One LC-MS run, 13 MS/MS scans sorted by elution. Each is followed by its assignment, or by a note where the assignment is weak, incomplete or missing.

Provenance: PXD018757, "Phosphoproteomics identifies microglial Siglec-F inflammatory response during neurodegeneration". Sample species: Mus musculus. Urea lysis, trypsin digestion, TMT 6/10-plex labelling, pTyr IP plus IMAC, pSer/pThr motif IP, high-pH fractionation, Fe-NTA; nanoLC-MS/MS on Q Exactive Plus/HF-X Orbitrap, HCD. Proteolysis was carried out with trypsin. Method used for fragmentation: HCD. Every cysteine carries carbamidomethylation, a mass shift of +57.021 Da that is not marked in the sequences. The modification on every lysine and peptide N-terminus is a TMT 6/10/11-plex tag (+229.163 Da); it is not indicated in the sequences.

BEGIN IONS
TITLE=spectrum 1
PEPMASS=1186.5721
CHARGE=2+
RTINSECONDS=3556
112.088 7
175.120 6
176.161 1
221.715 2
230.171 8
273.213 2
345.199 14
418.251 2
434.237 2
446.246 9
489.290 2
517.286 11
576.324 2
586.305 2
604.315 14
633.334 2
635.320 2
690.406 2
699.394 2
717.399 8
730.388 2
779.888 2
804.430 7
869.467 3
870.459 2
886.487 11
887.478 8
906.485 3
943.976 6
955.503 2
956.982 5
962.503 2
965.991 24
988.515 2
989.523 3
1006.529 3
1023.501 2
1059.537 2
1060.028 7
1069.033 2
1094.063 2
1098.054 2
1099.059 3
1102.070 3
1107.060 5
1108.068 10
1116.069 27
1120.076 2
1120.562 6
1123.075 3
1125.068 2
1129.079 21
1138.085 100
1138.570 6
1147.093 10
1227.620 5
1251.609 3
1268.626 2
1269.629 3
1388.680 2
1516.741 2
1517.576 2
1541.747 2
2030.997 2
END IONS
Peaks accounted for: 345.199 -> b(1) | 604.315 -> b(4) | 886.487 -> y(8) | 517.286 -> b(3) | 446.246 -> b(2) | 230.171 -> cleaved tag | 717.399 -> b(5) | 887.478 -> b(7)-18 | 804.430 -> b(6) | 112.088 -> immonium R-17 | 175.120 -> y(1) | 1006.529 -> b(8) | 869.467 -> y(8)-17 | 418.251 -> a(2) | 576.324 -> a(4) | 633.334 -> y(6) | 988.515 -> b(8)-18 | 489.290 -> a(3) | 1388.680 -> b(12)-98 | 434.237 -> y(4) | 699.394 -> b(5)-18 | 955.503 -> y(9)-98 | 586.305 -> b(4)-18
Best match: DTASLSTTPSES(ph)PRAQATSR
Est. probability: 65%
Alternatives: DTASLSTT(ph)PSESPRAQATSR, 15%; DTASLST(ph)TPSESPRAQATSR, 5%; DTASLSTTPS(ph)ESPRAQATSR, 5%
Localization is not certain.

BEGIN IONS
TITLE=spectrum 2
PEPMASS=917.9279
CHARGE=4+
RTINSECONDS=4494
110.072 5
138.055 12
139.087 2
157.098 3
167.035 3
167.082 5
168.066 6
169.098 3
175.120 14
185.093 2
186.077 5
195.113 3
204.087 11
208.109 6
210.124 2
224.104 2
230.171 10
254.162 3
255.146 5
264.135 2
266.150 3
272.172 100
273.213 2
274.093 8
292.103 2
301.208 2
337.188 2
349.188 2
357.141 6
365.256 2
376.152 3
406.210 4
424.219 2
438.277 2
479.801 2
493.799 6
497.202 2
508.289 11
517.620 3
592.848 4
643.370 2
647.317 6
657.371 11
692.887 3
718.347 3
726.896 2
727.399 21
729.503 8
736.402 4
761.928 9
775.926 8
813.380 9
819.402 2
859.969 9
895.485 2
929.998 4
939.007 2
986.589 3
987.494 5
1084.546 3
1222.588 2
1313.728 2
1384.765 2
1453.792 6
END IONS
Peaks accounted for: 272.172 -> y(2) | 727.399 -> b(10)-98^2 | 175.120 -> y(1) | 657.371 -> b(8)^2 | 230.171 -> cleaved tag | 859.969 -> b(13)-98^2 | 775.926 -> b(11)-98^2 | 729.503 -> b(3) | 647.317 -> y(5) | 493.799 -> b(5)^2 | 1453.792 -> b(10)-98 | 357.141 -> PSGD internal | 255.146 -> y(2)-17 | 987.494 -> y(9) | 167.082 -> SP-18 internal | 592.848 -> b(7)^2 | 1084.546 -> y(10) | 692.887 -> b(9)^2 | 266.150 -> PPA internal | 157.098 -> SP-28 internal | 195.113 -> PP internal | 169.098 -> PA internal | 718.347 -> y(6) | 254.162 -> y(2)-18 | 376.152 -> PYD internal | 986.589 -> b(5) | 939.007 -> b(15)-98^2 | 365.256 -> b(3)^2 | 819.402 -> y(7) | 273.213 -> a(1) | 895.485 -> b(14)-98^2 | 337.188 -> PPAA internal | 185.093 -> SP internal | 301.208 -> b(1) | 1384.765 -> b(9) | 1313.728 -> b(8) | 424.219 -> PPAAS internal
Best match: AAKPCPTEAS(ph)PPAASPSGDSS(ph)PPATAPYDPR
Est. probability: 60%
Alternatives: AAKPCPTEAS(ph)PPAASPSGDS(ph)SPPATAPYDPR, 15%; AAKPCPTEAS(ph)PPAASPS(ph)GDSSPPATAPYDPR, 15%; AAKPCPTEAS(ph)PPAAS(ph)PSGDSSPPATAPYDPR, 5%
Localization is not certain.

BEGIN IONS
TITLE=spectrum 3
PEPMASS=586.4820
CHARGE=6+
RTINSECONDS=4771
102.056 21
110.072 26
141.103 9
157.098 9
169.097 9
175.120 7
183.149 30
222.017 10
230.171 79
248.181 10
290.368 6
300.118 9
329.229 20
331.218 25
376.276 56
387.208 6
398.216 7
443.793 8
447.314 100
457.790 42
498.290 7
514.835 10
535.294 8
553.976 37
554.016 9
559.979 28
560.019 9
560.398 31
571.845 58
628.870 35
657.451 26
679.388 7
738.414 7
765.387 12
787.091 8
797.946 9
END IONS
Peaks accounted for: 447.314 -> y(2) | 230.171 -> cleaved tag | 571.845 -> b(6)^2 | 376.276 -> y(1) | 457.790 -> b(4)^2 | 628.870 -> b(7)^2 | 560.398 -> y(3) | 657.451 -> y(4) | 331.218 -> b(1) | 102.056 -> immonium E | 329.229 -> y(4)^2 | 141.103 -> PA-28 internal | 300.118 -> PSD internal | 169.097 -> PA internal | 797.946 -> b(11)-98^2 | 679.388 -> b(8)^2
Best match: TPEKLDNTPAS(ph)PPRSPTEPSDTPIAK
Est. probability: 55%
Alternatives: TPEKLDNTPASPPRS(ph)PTEPSDTPIAK, 10%; TPEKLDNT(ph)PASPPRSPTEPSDTPIAK, 5%; TPEKLDNTPASPPRSPTEPSDT(ph)PIAK, 5%
Localization is not certain.

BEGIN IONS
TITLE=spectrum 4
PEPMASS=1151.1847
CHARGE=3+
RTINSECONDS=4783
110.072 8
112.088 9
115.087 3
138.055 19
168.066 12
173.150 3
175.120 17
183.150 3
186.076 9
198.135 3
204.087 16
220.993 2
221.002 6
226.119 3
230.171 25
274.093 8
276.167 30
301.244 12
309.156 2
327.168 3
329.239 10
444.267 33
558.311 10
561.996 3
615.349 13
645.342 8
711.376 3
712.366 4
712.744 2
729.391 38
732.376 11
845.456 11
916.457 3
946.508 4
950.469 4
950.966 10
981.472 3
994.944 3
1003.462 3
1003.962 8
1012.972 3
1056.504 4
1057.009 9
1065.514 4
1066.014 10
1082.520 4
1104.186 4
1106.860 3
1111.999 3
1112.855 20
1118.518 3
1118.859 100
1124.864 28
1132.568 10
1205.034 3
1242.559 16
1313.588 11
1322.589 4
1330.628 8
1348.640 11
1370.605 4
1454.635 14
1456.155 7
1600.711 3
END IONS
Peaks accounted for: 729.391 -> y(6) | 444.267 -> b(2) | 276.167 -> y(2) | 230.171 -> cleaved tag | 175.120 -> y(1) | 1242.559 -> y(10) | 1454.635 -> y(12) | 615.349 -> y(5) | 301.244 -> a(1) | 1348.640 -> b(11) | 732.376 -> b(5) | 845.456 -> b(6) | 558.311 -> b(3) | 329.239 -> b(1) | 1132.568 -> b(9) | 1057.009 -> b(18)-98^2 iso1 | 112.088 -> immonium R-17 | 110.072 -> immonium H | 645.342 -> b(4) | 1330.628 -> b(11)-18 | 1056.504 -> b(18)-98^2 | 712.366 -> y(6)-17 | 950.469 -> b(16)-98^2 | 1082.520 -> y(9) | 946.508 -> b(7) | 1118.518 -> parent-98^3 | 327.168 -> PQT internal | 711.376 -> y(6)-18 | 1003.462 -> y(17)-98^2 | 226.119 -> PQ internal | 981.472 -> y(8) | 309.156 -> PQT-18 internal
Best match: VDNSSLTGESEPQTRS(ph)PDCTHDNPLETR
Est. probability: 90%
Alternatives: VDNSSLTGESEPQT(ph)RSPDCTHDNPLETR, 5%
Localization is not certain.

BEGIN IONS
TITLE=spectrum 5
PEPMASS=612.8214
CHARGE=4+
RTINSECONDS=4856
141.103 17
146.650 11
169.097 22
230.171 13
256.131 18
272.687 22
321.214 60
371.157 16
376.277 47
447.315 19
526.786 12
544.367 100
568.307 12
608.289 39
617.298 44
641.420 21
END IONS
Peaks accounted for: 544.367 -> y(3) | 321.214 -> y(4)^2 | 376.277 -> y(1) | 617.298 -> b(9)-18^2 | 169.097 -> PA internal | 272.687 -> y(3)^2 | 641.420 -> y(4) | 447.315 -> y(2) | 256.131 -> PAS internal | 141.103 -> PA-28 internal | 371.157 -> PASD internal | 230.171 -> cleaved tag | 526.786 -> b(8)-98^2
Best match: RSSQPS(ph)PTTVPASDSPPAK
Est. probability: 50%
Alternatives: RSSQPSPTTVPASDS(ph)PPAK, 10%; RSSQPSPT(ph)TVPASDSPPAK, 10%; RSS(ph)QPSPTTVPASDSPPAK, 5%
Localization is not certain.

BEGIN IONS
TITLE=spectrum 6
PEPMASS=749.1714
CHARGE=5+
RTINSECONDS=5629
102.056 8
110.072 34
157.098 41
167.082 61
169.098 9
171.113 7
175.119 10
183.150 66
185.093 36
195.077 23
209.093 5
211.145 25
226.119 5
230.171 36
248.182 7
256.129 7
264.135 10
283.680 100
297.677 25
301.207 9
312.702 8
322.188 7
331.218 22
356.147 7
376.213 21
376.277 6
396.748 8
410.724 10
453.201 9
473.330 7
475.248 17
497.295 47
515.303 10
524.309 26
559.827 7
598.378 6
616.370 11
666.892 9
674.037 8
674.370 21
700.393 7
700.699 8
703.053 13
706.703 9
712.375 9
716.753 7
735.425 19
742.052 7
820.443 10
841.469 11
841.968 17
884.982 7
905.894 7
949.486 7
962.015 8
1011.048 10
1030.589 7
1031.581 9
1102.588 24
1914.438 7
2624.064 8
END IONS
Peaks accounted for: 497.295 -> b(3)-98 | 230.171 -> cleaved tag | 110.072 -> immonium H | 524.309 -> y(10)^2 | 1102.588 -> y(22)-17^2 | 331.218 -> b(1) | 735.425 -> y(14)^2 | 616.370 -> y(12)^2 | 820.443 -> b(6)-98 | 515.303 -> y(10)-18^2 | 175.119 -> y(1) | 453.201 -> PPEE internal | 666.892 -> y(13)^2 | 312.702 -> y(5)^2 | 962.015 -> y(19)-17^2 | 102.056 -> immonium E | 396.748 -> y(7)^2 | 356.147 -> PEE internal | 949.486 -> b(7)-98 | 559.827 -> y(11)^2 | 256.129 -> ASP internal | 1030.589 -> y(10)-17
Best match: TPS(ph)PPEEPS(ph)PLPSPTASPNHTLAPASPAPVRPR
Est. probability: 35%
Alternatives: TPS(ph)PPEEPSPLPS(ph)PTASPNHTLAPASPAPVRPR, 25%; TPS(ph)PPEEPSPLPSPTAS(ph)PNHTLAPASPAPVRPR, 25%
Localization is not certain.

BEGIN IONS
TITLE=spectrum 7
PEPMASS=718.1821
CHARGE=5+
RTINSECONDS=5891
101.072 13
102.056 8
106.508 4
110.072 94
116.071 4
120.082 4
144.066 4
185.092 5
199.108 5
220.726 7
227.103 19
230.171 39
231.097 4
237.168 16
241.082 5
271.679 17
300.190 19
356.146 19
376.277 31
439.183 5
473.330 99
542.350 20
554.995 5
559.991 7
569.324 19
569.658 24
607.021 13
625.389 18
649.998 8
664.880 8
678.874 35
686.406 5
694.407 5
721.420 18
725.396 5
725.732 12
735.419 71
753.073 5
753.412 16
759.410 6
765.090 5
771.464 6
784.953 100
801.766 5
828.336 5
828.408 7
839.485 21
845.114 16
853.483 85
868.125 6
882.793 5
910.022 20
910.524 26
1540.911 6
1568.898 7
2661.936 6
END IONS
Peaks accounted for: 784.953 -> b(13)^2 | 473.330 -> y(2) | 110.072 -> immonium H | 853.483 -> b(14)^2 | 735.419 -> b(12)^2 | 230.171 -> cleaved tag | 678.874 -> b(11)^2 | 376.277 -> y(1) | 910.524 -> b(15)^2 iso1 | 569.658 -> b(14)^3 iso1 | 542.350 -> y(3)-98 | 910.022 -> b(15)^2 | 356.146 -> PEE internal | 227.103 -> PE internal | 569.324 -> b(14)^3 | 271.679 -> y(3)-98^2 | 237.168 -> y(2)^2 | 101.072 -> immonium Q | 607.021 -> b(15)^3 | 725.732 -> b(18)^3 iso1 | 102.056 -> immonium E | 1568.898 -> b(13) | 828.408 -> y(5) | 1540.911 -> a(13) | 801.766 -> b(20)^3 | 725.396 -> b(18)^3 | 199.108 -> PE-28 internal | 882.793 -> b(22)^3 | 231.097 -> ET internal
Best match: VSIQSRPGSSQLVHIPEETQENISTS(ph)PK
Est. probability: 90%
Alternatives: -

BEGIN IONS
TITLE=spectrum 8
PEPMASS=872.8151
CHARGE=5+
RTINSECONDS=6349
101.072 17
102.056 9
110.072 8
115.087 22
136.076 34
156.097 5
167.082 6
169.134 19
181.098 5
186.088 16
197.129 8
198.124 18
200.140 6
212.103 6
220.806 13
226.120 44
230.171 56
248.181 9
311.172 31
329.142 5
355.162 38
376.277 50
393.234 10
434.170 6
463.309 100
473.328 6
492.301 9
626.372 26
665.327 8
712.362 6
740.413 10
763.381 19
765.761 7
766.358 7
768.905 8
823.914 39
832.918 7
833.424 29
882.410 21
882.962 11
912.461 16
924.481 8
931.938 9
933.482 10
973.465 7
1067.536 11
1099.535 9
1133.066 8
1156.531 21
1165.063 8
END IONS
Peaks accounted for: 463.309 -> y(2) | 230.171 -> cleaved tag | 376.277 -> y(1) | 226.120 -> PQ internal | 355.162 -> PQE internal | 136.076 -> immonium Y | 311.172 -> PVN internal | 833.424 -> b(11)-98^2 | 626.372 -> y(3) | 882.410 -> b(11)^2 | 1156.531 -> y(8) | 169.134 -> PV-28 internal | 763.381 -> b(5)-98 | 198.124 -> PQ-28 internal | 101.072 -> immonium Q | 186.088 -> QG internal | 912.461 -> y(6) | 882.962 -> b(12)-98^2 | 740.413 -> y(4) | 393.234 -> b(1) | 933.482 -> b(13)-98^2 | 102.056 -> immonium E | 931.938 -> b(12)^2 | 492.301 -> b(2) | 1099.535 -> b(16)-98^2 | 768.905 -> b(10)-98^2 | 1165.063 -> b(17)-98^2 | 197.129 -> PV internal | 665.327 -> PQEPVN internal | 973.465 -> b(13)-18^2 | 434.170 -> TM(ox)QG internal
Best match: YVS(ph)SDGTEKEEVTM(ox)QGMPQEPVNIEDGDNYSK
Est. probability: 40%
Alternatives: YVSS(ph)DGTEKEEVTM(ox)QGMPQEPVNIEDGDNYSK, 25%; YVS(ph)SDGTEKEEVTMQGM(ox)PQEPVNIEDGDNYSK, 15%; YVSSDGT(ph)EKEEVTM(ox)QGMPQEPVNIEDGDNYSK, 5%
Localization is not certain.

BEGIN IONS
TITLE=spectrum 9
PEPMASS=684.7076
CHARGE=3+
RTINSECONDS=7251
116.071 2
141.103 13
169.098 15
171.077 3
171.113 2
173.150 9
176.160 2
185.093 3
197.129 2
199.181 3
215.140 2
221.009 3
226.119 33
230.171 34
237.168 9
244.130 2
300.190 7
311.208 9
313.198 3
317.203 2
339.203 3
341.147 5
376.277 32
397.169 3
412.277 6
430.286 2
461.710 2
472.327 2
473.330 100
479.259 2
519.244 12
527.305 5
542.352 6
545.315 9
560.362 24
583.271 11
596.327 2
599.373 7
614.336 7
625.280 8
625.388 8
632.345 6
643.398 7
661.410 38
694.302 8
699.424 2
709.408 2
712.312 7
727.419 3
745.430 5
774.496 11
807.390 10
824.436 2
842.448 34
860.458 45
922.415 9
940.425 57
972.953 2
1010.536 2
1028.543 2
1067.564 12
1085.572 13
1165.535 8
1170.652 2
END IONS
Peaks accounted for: 473.330 -> y(2) | 940.425 -> b(6) | 661.410 -> y(4) | 230.171 -> cleaved tag | 842.448 -> b(6)-98 | 226.119 -> PAG internal | 376.277 -> y(1) | 560.362 -> y(3) | 169.098 -> PA internal | 141.103 -> PA-28 internal | 1067.564 -> b(9)-98 | 774.496 -> y(5) | 807.390 -> b(5)-18 | 922.415 -> b(6)-18 | 237.168 -> y(2)^2 | 1165.535 -> b(9) | 694.302 -> b(4)-18 | 625.280 -> b(3) | 643.398 -> y(4)-18 | 712.312 -> b(4) | 614.336 -> b(4)-98 | 542.352 -> y(3)-18 | 412.277 -> b(2)-98 | 527.305 -> b(3)-98 | 341.147 -> DPAG internal | 727.419 -> b(5)-98 | 397.169 -> b(1) | 339.203 -> PAGL internal | 185.093 -> SP internal | 215.140 -> LT internal | 1010.536 -> b(8)-98 | 171.113 -> GL internal | 197.129 -> LT-18 internal
Best match: S(ph)LDSLDPAGLLTSPK
Est. probability: 75%
Alternatives: SLDS(ph)LDPAGLLTSPK, 25%
Localization is not certain.

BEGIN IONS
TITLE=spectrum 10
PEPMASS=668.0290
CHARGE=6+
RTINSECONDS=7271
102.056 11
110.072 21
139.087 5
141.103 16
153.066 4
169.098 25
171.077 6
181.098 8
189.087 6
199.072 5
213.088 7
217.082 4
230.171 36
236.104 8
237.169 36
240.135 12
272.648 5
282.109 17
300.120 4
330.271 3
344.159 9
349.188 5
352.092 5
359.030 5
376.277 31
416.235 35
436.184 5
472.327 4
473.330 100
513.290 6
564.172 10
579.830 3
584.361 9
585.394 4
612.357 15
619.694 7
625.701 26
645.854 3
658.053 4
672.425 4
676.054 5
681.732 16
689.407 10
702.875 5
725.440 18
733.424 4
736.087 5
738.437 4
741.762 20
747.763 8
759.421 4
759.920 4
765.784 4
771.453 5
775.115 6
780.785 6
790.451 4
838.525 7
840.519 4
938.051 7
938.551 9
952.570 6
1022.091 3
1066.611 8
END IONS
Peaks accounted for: 473.330 -> y(2) | 237.169 -> y(2)^2 | 230.171 -> cleaved tag | 416.235 -> b(2) | 376.277 -> y(1) | 625.701 -> b(13)^3 | 169.098 -> PA internal | 110.072 -> immonium H | 725.440 -> b(5) | 141.103 -> PA-28 internal | 681.732 -> b(15)^3 | 612.357 -> b(4) | 240.135 -> PAA internal | 102.056 -> immonium E | 689.407 -> y(4) | 564.172 -> PSS(ph)PD internal | 938.551 -> b(13)^2 iso1 | 584.361 -> y(3)-18 | 747.763 -> b(17)^3 | 1066.611 -> b(8) | 938.051 -> b(13)^2 | 838.525 -> b(6) | 213.088 -> DP internal | 513.290 -> b(3) | 189.087 -> TS internal | 952.570 -> b(7) | 780.785 -> b(18)^3 | 171.077 -> TS-18 internal | 352.092 -> PSS(ph) internal | 199.072 -> SE-18 internal | 702.875 -> b(11)^2 | 759.920 -> b(12)^2 iso1 | 217.082 -> SE internal | 672.425 -> SNLK internal | 585.394 -> NLK internal | 790.451 -> y(5) | 759.421 -> b(12)^2 | 658.053 -> b(14)^3 | 1022.091 -> b(15)^2 | 645.854 -> b(10)^2
Best match: ADPVLLNNHSNLKPAPTVPAAPSS(ph)PDATSEPK
Est. probability: 65%
Alternatives: ADPVLLNNHSNLKPAPTVPAAPS(ph)SPDATSEPK, 20%; ADPVLLNNHSNLKPAPT(ph)VPAAPSSPDATSEPK, 10%
Localization is not certain.

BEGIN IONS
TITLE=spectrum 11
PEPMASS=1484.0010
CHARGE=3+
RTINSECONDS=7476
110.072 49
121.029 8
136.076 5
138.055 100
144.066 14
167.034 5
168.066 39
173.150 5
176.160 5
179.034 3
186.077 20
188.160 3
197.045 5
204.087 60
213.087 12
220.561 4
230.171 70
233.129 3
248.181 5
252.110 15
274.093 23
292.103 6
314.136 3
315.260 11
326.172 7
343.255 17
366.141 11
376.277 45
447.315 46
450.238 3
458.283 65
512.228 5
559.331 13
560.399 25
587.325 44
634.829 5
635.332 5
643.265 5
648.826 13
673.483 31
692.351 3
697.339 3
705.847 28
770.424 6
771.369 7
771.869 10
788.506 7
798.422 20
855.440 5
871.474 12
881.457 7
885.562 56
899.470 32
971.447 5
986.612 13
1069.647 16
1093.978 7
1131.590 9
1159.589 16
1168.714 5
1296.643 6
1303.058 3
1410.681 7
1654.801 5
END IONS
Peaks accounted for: 230.171 -> cleaved tag | 458.283 -> b(2) | 885.562 -> y(6) | 110.072 -> immonium H | 447.315 -> y(2) | 376.277 -> y(1) | 587.325 -> b(3) | 899.470 -> b(6) | 673.483 -> y(4) | 705.847 -> b(10)^2 | 560.399 -> y(3) | 798.422 -> b(5) | 343.255 -> b(1) | 1159.589 -> b(8) | 1069.647 -> y(8)-64 | 252.110 -> HN internal | 986.612 -> y(7) | 648.826 -> b(9)^2 | 559.331 -> a(3) | 871.474 -> a(6) | 213.087 -> PD internal | 315.260 -> a(1) | 771.869 -> b(11)^2 iso1 | 1131.590 -> a(8) | 881.457 -> b(6)-18 | 326.172 -> PDI internal | 1410.681 -> b(10) | 771.369 -> b(11)^2 | 788.506 -> y(5) | 770.424 -> a(5) | 1296.643 -> b(9) | 643.265 -> PYHNM internal | 1168.714 -> y(9)-64 | 512.228 -> PYHN internal | 1654.801 -> b(12) | 971.447 -> b(15)^2 | 136.076 -> immonium Y | 697.339 -> b(10)-17^2 | 314.136 -> TPD internal | 1303.058 -> b(21)-17^2
Best match: IDEPNTPYHNMIGDDEDAYSDS(ph)EGNEVM(ox)TPDILAK
Est. probability: 35%
Alternatives: IDEPNTPYHNMIGDDEDAYS(ph)DSEGNEVM(ox)TPDILAK, 35%; IDEPNTPYHNMIGDDEDAY(ph)SDSEGNEVM(ox)TPDILAK, 25%
Localization is not certain.

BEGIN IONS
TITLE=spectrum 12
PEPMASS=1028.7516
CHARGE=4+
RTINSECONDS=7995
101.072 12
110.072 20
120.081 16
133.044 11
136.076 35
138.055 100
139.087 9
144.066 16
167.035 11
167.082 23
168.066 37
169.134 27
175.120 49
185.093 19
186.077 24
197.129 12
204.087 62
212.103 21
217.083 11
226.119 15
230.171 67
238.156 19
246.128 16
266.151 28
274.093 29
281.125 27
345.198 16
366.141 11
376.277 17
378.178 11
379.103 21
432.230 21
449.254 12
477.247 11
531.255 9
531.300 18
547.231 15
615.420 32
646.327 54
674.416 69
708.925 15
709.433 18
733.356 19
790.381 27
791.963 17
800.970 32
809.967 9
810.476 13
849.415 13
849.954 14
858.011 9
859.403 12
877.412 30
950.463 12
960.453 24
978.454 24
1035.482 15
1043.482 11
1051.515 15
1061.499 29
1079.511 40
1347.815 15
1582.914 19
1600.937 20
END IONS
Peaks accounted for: 674.416 -> y(9)^2 | 230.171 -> cleaved tag | 646.327 -> b(4) | 175.120 -> y(1) | 1079.511 -> b(9) | 136.076 -> immonium Y | 800.970 -> y(12)-98^2 | 615.420 -> y(5) | 877.412 -> b(7) | 1061.499 -> b(9)-18 | 790.381 -> b(6) | 960.453 -> b(8)-18 | 978.454 -> b(8) | 379.103 -> PNS(ph) internal | 432.230 -> b(2) | 1600.937 -> y(12)-98 | 733.356 -> b(5) | 709.433 -> y(10)-98^2 iso1 | 531.300 -> b(3) | 345.198 -> b(1) | 708.925 -> y(10)-98^2 | 1051.515 -> a(9) | 1347.815 -> y(9) | 849.954 -> y(12)^2 | 849.415 -> a(7) | 859.403 -> b(7)-18 | 950.463 -> a(8) | 133.044 -> immonium C(cam)
Best match: DSVDSGSTTPNS(ph)PVSESALCIPSS(ph)PKYDTLIIR
Est. probability: 55%
Alternatives: DSVDSGSTTPNSPVSES(ph)ALCIPSS(ph)PKYDTLIIR, 15%; DSVDSGSTTPNSPVS(ph)ESALCIPSS(ph)PKYDTLIIR, 10%; DSVDSGSTT(ph)PNSPVSESALCIPSS(ph)PKYDTLIIR, 5%
Localization is not certain.

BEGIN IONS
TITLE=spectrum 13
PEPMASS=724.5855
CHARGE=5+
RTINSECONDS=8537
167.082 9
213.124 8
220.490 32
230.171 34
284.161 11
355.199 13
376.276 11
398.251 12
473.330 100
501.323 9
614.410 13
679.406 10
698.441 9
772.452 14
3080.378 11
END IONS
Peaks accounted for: 473.330 -> y(2) | 230.171 -> cleaved tag | 772.452 -> b(10)^2 | 614.410 -> b(4) | 398.251 -> y(5)^2 | 376.276 -> y(1) | 679.406 -> b(9)^2 | 698.441 -> y(4) | 501.323 -> b(3)
Best match: VATLAEGKEWSLESS(ph)PAQNWTPPQPK
Est. probability: 35%
Alternatives: VATLAEGKEWSLESSPAQNWT(ph)PPQPK, 35%; VATLAEGKEWSLES(ph)SPAQNWTPPQPK, 10%; VATLAEGKEWS(ph)LESSPAQNWTPPQPK, 5%
Localization is not certain.